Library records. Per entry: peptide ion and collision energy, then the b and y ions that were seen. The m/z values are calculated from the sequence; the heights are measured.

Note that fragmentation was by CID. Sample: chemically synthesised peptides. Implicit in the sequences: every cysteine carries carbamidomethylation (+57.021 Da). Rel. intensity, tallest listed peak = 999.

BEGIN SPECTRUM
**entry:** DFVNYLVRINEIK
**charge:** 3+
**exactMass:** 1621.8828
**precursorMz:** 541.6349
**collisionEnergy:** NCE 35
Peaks
260.197:10 "y2"
263.103:120 "b2"
362.171:30 "b3"
386.737:20 "y6++"
436.272:30 "y7++"
492.814:20 "y8++"
503.282:20 "y4"
574.345:30 "y9++"
631.367:220 "y10++"
680.901:999 "y11++"
682.354:240 "b11++"
END SPECTRUM

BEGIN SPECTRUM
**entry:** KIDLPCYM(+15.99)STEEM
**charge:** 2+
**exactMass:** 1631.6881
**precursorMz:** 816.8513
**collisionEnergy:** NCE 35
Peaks
279.101:56 "y2"
357.213:79 "b3"
364.194:22 "b6++"
408.144:45 "y3"
470.297:786 "b4"
509.191:45 "y4"
519.243:11 "b8++"
562.759:45 "b9++"
567.350:67 "b5"
596.223:112 "y5"
613.283:34 "b10++"
677.805:180 "b11++"
727.381:157 "b6"
742.326:831 "b12++"
743.259:281 "y6"
890.444:135 "b7"
906.322:135 "y7"
1037.479:202 "b8"
1066.353:45 "y8"
1124.511:67 "b9"
1163.405:999 "y9"
1225.559:123 "b10"
1276.489:112 "y10"
1354.602:213 "b11"
1391.516:79 "y11"
1483.644:11 "b12"
1504.600:56 "y12"
END SPECTRUM

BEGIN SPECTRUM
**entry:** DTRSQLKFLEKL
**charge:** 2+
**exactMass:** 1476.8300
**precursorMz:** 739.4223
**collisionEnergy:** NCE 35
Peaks
217.082:20 "b2"
260.197:40 "y2"
373.183:20 "b3"
389.239:30 "y3"
415.230:20 "b7++"
488.764:20 "b8++"
502.324:40 "y4"
545.306:10 "b9++"
588.274:30 "b5"
609.828:110 "b10++"
631.385:20 "y10++"
649.392:70 "y5"
673.875:919 "b11++"
681.909:999 "y11++"
701.358:90 "b6"
777.487:20 "y6"
829.453:130 "b7"
890.571:140 "y7"
976.521:50 "b8"
1089.605:120 "b9"
1105.662:30 "y9"
1218.648:140 "b10"
END SPECTRUM

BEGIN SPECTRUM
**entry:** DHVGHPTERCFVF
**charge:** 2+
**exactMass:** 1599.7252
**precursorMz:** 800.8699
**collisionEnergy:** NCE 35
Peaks
253.093:70 "b2"
322.151:60 "b6++"
352.162:100 "b3"
372.675:20 "b7++"
409.183:90 "b4"
429.202:30 "y6++"
528.253:40 "y8++"
546.242:150 "b5"
572.254:60 "y4"
595.262:50 "b10++"
596.782:50 "y9++"
625.293:20 "y10++"
643.295:40 "b6"
668.796:549 "b11++"
674.827:130 "y11++"
718.330:999 "b12++"
728.355:110 "y5"
743.356:659 "y12++"
744.342:200 "b7"
857.397:20 "y6"
873.385:60 "b8"
958.445:20 "y7"
1029.486:40 "b9"
1055.498:529 "y8"
1189.517:20 "b10"
1192.557:70 "y9"
1249.578:180 "y10"
1336.585:20 "b11"
1348.647:50 "y11"
1435.654:10 "b12"
END SPECTRUM

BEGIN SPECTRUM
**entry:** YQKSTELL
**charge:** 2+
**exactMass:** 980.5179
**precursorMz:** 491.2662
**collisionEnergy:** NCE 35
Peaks
245.186:170 "y2"
292.129:450 "b2"
369.177:30 "b6++"
374.229:20 "y3"
409.735:20 "y7++"
420.224:60 "b3"
425.719:999 "b7++"
475.276:10 "y4"
507.256:20 "b4"
562.308:40 "y5"
608.304:40 "b5"
690.403:919 "y6"
737.346:340 "b6"
818.462:50 "y7"
850.430:440 "b7"
END SPECTRUM

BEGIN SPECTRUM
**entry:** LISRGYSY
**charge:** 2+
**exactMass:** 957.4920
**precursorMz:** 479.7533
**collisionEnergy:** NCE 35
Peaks
182.081:430 "y1"
227.175:210 "b2"
269.113:230 "y2"
314.207:50 "b3"
345.700:20 "b6++"
366.669:30 "y6++"
389.216:60 "b7++"
423.211:20 "y7++"
432.177:30 "y3"
470.309:619 "b4"
489.198:60 "y4"
527.330:10 "b5"
645.299:190 "y5"
690.393:300 "b6"
732.331:999 "y6"
777.425:749 "b7"
845.415:40 "y7"
END SPECTRUM

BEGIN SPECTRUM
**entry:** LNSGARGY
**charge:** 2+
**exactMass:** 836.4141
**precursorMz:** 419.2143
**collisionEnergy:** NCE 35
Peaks
182.081:40 "y1"
228.134:509 "b2"
239.103:40 "y2"
305.651:40 "y6++"
315.166:110 "b3"
362.672:30 "y7++"
395.204:90 "y3"
466.241:110 "y4"
523.262:240 "y5"
599.326:30 "b6"
610.294:999 "y6"
656.347:20 "b7"
724.337:100 "y7"
END SPECTRUM

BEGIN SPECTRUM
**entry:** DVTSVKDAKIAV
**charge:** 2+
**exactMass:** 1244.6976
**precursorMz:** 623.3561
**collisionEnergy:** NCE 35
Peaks
189.123:50 "y2"
215.103:110 "b2"
302.207:60 "y3"
316.150:100 "b3"
372.734:30 "y7++"
403.182:40 "b4"
408.709:130 "b8++"
422.269:50 "y8++"
430.302:60 "y4"
465.785:130 "y9++"
472.756:60 "b9++"
501.340:230 "y5"
502.251:110 "b5"
516.308:340 "y10++"
529.298:639 "b10++"
564.817:999 "b11++"
565.843:290 "y11++"
616.366:50 "y6"
630.346:20 "b6"
744.461:300 "y7"
745.373:440 "b7"
816.410:150 "b8"
843.530:220 "y8"
930.562:410 "y9"
944.505:360 "b9"
1031.609:150 "y10"
1057.589:120 "b10"
1128.626:40 "b11"
END SPECTRUM

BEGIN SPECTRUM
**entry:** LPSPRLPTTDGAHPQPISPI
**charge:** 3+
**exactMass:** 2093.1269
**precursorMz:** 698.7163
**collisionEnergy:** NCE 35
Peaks
229.155:100 "y2"
316.187:60 "y3"
526.324:40 "y5"
539.798:10 "b10++"
568.309:10 "b11++"
616.817:90 "y12++"
664.414:20 "b6"
667.341:50 "y13++"
672.357:30 "b13++"
784.913:120 "b15++"
833.439:20 "b16++"
862.515:20 "b8"
888.494:10 "y8"
889.981:480 "b17++"
933.497:999 "b18++"
942.502:20 "y18++"
991.029:20 "y19++"
END SPECTRUM

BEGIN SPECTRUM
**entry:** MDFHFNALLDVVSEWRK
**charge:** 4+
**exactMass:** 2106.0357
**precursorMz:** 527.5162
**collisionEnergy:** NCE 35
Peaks
247.075:20 "b2"
415.571:10 "y10+++"
432.179:10 "b7++"
452.256:20 "y7++"
489.293:20 "y3"
509.769:100 "y8++"
566.311:70 "y9++"
571.974:50 "y14+++"
602.776:10 "b10++"
620.997:300 "y15+++"
622.854:40 "y10++"
654.317:20 "b16+++"
658.372:20 "y11++"
659.339:999 "y16+++"
705.368:20 "y5"
715.394:20 "y12++"
788.928:30 "y13++"
863.350:20 "b7"
END SPECTRUM

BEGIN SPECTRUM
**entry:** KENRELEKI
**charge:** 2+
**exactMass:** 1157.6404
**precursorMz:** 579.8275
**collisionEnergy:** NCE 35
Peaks
258.145:20 "b2"
260.197:70 "y2"
389.239:30 "y3"
450.233:80 "b7++"
451.259:40 "y7++"
514.280:999 "b8++"
515.780:110 "y8++"
528.289:20 "b4"
657.331:30 "b5"
770.416:140 "b6"
787.467:20 "y6"
899.458:270 "b7"
901.510:100 "y7"
1030.553:50 "y8"
END SPECTRUM

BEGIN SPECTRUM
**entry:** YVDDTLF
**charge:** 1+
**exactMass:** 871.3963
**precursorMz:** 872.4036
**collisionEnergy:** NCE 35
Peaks
263.139:10 "b2"
378.166:80 "b3"
493.193:230 "b4"
495.245:20 "y4"
594.241:260 "b5"
610.272:20 "y5"
707.325:999 "b6"
END SPECTRUM

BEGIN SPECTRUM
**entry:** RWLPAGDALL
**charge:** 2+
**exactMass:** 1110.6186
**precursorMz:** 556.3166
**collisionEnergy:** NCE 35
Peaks
245.186:50 "y2"
316.223:10 "y3"
343.188:10 "b2"
434.227:290 "b8++"
456.272:220 "b3"
488.271:20 "y5"
490.769:999 "b9++"
624.362:30 "b5"
656.361:180 "y7"
681.383:10 "b6"
769.445:20 "y8"
796.410:40 "b7"
867.447:360 "b8"
980.531:90 "b9"
END SPECTRUM